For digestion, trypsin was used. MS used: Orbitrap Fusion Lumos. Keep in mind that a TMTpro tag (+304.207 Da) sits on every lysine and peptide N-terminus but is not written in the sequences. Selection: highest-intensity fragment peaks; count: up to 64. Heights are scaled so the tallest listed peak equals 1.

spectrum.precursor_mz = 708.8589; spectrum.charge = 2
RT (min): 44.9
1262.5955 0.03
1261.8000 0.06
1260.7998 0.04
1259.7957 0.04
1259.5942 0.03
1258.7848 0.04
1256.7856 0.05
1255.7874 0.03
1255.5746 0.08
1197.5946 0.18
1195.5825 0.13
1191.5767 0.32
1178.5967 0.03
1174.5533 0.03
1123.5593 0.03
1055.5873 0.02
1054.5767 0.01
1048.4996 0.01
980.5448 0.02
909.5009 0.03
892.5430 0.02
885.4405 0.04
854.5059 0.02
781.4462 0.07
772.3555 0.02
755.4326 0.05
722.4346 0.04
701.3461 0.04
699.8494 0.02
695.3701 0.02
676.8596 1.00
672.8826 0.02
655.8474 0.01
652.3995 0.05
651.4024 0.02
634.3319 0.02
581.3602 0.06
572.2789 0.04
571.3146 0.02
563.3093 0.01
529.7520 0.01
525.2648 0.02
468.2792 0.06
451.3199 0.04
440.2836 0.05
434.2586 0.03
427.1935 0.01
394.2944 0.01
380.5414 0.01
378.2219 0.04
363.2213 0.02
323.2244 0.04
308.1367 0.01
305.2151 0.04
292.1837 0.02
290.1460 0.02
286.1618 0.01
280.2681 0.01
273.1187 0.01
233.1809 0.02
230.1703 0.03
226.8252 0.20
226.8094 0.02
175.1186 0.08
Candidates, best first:
- YLAEQAM(ox)DR (90%)
Modifications: oxidation on M7; Calculated monoisotopic mass: 1415.7040 Da; Matched intensity: 45%; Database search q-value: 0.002; Order not fixed by the main ion series: none
Peak assignments: 175.12 (y1), 290.15 (y2), 468.28 (b1), 581.36 (b2), 652.40 (b3), 781.45 (b4), 909.50 (b5), 980.54 (b6), 273.12 (y2-NH3), 572.28 (y5-CH4SO), 772.36 (y7-CH4SO), 885.44 (y8-CH4SO), 1178.60 (b8-CH4SO), 440.28 (a1), 676.86 (prec-CH4SO²⁺), 699.85 (prec-H2O²⁺), 305.22 (tag ion)